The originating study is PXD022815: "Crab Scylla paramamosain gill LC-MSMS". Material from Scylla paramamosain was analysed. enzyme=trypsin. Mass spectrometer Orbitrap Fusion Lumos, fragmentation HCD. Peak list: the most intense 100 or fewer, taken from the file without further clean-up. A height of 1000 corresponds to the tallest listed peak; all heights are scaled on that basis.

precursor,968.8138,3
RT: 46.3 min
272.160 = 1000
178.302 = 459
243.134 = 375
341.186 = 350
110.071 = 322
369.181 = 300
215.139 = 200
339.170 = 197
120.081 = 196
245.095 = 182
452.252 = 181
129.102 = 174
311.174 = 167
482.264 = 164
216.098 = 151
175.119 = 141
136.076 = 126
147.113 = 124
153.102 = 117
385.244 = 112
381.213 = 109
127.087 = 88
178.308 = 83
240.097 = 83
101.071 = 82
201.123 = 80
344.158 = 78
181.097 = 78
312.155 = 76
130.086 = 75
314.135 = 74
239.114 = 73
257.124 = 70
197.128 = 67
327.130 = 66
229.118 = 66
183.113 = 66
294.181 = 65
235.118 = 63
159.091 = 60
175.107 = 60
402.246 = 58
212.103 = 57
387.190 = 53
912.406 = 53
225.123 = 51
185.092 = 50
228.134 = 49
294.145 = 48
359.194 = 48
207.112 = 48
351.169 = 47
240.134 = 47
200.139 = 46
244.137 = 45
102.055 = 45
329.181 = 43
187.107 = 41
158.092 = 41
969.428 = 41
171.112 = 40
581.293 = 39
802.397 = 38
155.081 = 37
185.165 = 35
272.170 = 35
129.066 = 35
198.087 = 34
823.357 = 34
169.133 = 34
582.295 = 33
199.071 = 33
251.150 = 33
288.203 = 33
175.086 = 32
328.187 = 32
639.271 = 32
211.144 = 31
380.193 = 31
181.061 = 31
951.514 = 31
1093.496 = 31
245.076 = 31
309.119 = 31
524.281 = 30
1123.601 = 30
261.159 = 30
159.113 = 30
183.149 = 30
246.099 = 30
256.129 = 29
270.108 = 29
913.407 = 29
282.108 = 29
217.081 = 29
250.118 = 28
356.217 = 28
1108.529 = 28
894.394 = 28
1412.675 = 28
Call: IELSQQVPM(ox)PTDSTHTTAIASVEASFK [80%]
Assignments: 101.071 [imm Q]; 102.055 [imm E]; 110.071 [imm H]; 120.081 [imm F]; 129.102 [y1-H2O]; 130.086 [y1-NH3]; 147.113 [y1]; 215.139 [a2]; 225.123 [b2-H2O]; 243.134 [b2]; 244.137 [b2 13C]; 272.160 [int. IAS]; 294.181 [y2]; 314.135 [int. PTD]; 329.181 [int. LSQ]; 344.158 [int. SQQ]; 356.217 [b3]; 381.213 [y3]; 387.190 [int. ASVE]; 452.252 [y4]; 581.293 [y5]; 639.271 [int. PTDSTH]; 951.514 [y9]; 1123.601 [y11]